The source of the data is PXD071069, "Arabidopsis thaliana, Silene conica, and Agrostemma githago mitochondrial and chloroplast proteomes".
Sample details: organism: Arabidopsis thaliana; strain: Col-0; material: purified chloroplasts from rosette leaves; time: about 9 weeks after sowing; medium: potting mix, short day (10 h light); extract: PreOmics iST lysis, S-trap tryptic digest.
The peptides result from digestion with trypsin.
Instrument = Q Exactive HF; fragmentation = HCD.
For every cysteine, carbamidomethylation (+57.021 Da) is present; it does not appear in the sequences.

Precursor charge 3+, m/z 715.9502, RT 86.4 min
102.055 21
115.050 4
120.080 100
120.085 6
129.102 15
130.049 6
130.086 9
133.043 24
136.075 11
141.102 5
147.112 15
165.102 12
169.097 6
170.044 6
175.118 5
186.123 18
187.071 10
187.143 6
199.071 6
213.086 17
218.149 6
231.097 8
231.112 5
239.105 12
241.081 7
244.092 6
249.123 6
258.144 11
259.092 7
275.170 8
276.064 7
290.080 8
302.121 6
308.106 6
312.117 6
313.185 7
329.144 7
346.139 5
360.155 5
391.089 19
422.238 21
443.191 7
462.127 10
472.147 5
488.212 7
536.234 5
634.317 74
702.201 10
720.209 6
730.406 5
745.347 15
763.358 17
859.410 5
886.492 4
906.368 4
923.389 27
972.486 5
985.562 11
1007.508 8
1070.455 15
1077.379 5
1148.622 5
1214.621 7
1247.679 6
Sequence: EEACDDLGGEFCEPDFQK (confident)
Formula: C89H128N22O36S2
Theoretical neutral mass: 2144.8303 Da
Precursor error: -0.7 ppm
Intensity explained: 71%
Annotation: 120.080 imm(F) | 634.317 y5 | 923.389 y7 | 133.043 imm(C(cam)) | 422.238 y3 | 102.055 a1 | 391.089 int CDD | 213.086 int PD | 763.358 y6 | 147.112 y1 | 1070.455 y8 | 745.347 y6-H2O | 129.102 y1-H2O | 258.144 y2-NH3 | 462.127 int ACDD | 187.071 int GE | 702.201 b6-H2O | 130.086 y1-NH3 | 290.080 int CE | 231.097 a2 | 275.170 y2 | 241.081 b2-H2O | 276.064 int CD | 488.212 int PDFQ | 259.092 b2 | 312.117 b3-H2O | 308.106 int FC | 720.209 b6 | 244.092 int GGE | 472.147 b4-H2O | 360.155 int PDF | 906.368 y7-NH3 | 115.050 int GG